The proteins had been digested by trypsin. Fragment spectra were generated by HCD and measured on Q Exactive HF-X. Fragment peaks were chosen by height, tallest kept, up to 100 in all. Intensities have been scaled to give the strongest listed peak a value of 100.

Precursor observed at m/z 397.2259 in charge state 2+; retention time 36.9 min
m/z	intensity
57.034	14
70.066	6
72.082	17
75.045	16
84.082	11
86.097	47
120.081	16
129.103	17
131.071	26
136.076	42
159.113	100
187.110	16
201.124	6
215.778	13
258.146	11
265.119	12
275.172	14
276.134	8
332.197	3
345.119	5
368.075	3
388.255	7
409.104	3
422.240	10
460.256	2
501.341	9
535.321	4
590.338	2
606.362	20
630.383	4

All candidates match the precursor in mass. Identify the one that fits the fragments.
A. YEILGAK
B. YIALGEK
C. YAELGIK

The answer is A. Totals of matched b and y ions: 4 for A, 1 for B and 1 for C.

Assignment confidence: confident
Fragment assignments: 84.082 = immonium K-NH3 | 86.097 = immonium L/I | 129.103 = y1-H2O | 136.076 = immonium Y | 201.124 = y2-NH3 | 258.146 = y3-NH3 | 265.119 = a2 | 275.172 = y3 | 388.255 = y4 | 501.341 = y5 | 630.383 = y6